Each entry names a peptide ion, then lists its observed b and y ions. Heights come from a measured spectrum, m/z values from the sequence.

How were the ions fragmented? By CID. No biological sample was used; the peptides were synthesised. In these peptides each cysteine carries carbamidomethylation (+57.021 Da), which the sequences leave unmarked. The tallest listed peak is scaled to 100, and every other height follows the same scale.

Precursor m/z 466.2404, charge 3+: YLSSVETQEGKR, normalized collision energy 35
277.1547 11.0 b2
360.2354 1.0 y3
424.2170 2.0 y7++
473.7513 1.0 y8++
517.2673 3.0 y9++
560.7833 100.0 y10++
617.3365 4.0 y5

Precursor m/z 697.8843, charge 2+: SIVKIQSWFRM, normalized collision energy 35
201.1234 4.2 b2
271.1891 1.0 b5++
300.1918 8.3 b3
306.1594 9.4 y2
363.6732 1.0 y5++
378.7343 2.1 b7++
427.7025 2.1 y6++
428.2867 10.4 b4
453.2278 16.7 y3
471.7740 7.3 b8++
484.2446 3.1 y7++
541.3708 33.3 b5
545.3082 8.3 b9++
548.2921 50.0 y8++
597.8262 92.7 y9++
623.3588 41.7 b10++
639.3072 21.9 y4
654.3683 14.6 y10++
669.4294 58.3 b6
726.3392 37.5 y5
756.4614 5.2 b7
854.3978 94.8 y6
942.5407 6.2 b8
967.4818 100.0 y7
1089.6091 7.3 b9
1095.5768 20.8 y8
1194.6453 12.5 y9

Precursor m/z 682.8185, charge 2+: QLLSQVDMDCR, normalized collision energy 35
242.1499 10.0 b2
335.1496 37.0 y2
355.2340 18.0 b3
398.1598 8.0 y6++
442.2660 8.0 b4
450.1765 24.0 y3
462.1891 4.0 y7++
505.7051 20.0 y8++
562.2472 13.0 y9++
570.3246 11.0 b5
581.2170 26.0 y4
618.7892 8.0 y10++
669.3930 12.0 b6
696.2440 100.0 y5
784.4199 6.0 b7
795.3124 58.0 y6
915.4604 6.0 b8
923.3710 22.0 y7
1010.4030 55.0 y8
1030.4874 15.0 b9
1123.4871 27.0 y9
1190.5181 3.0 b10
1236.5712 2.0 y10

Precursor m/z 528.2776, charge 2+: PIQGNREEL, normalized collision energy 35
211.1441 24.0 b2
261.1445 1.0 y2
339.2027 24.0 b3
390.1871 1.0 y3
396.2242 2.0 b4
398.2090 8.0 b7++
423.2092 11.0 y7++
462.7303 58.0 b8++
479.7513 7.0 y8++
510.2671 9.0 b5
546.2882 3.0 y4
660.3311 5.0 y5
666.3682 4.0 b6
717.3526 64.0 y6
795.4108 6.0 b7
845.4112 100.0 y7
924.4534 3.0 b8
958.4952 8.0 y8